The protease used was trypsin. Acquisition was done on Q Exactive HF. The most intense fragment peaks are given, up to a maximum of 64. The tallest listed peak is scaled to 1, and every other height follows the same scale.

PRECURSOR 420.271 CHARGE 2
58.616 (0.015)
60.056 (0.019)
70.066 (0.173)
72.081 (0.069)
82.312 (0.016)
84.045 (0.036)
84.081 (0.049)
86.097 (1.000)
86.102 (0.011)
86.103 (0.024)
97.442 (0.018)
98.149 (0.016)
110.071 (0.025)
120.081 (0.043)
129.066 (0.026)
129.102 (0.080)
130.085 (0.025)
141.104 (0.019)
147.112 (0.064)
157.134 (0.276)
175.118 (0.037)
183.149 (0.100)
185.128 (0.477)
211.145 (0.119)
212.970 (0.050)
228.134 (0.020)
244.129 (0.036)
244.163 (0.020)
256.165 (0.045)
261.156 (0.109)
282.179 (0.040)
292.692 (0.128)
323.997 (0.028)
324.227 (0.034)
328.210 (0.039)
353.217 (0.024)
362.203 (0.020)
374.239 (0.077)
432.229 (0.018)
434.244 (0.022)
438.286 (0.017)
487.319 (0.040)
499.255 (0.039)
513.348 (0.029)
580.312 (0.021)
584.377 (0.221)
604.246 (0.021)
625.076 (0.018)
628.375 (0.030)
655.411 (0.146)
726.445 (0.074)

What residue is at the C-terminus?
K, that is, lysine.

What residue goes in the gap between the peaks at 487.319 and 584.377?
The two peaks differ by 97.058; this matches proline (P), residue mass 97.053.

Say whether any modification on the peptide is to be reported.
Negative.

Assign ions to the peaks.
147.112 is y1, 261.156 is y2, 374.239 is y3, 487.319 is y4, 244.163 is y4++, 584.377 is y5, 292.692 is y5++, 655.411 is y6, 328.210 is y6++, 726.445 is y7, 185.128 is b2, 256.165 is b3, 353.217 is b4, 129.102 is y1-H2O, 130.085 is y1-NH3, 244.129 is y2-NH3, 157.134 is a2, 183.149 is internal PL-CO, 211.145 is internal PL, 228.134 is internal IN, 282.179 is internal APL, 324.227 is internal PLI, 70.066 is imm P, 84.081 is imm K-NH3, 86.097 is imm L/I

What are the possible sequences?
IAAPLINK (confidence 99%)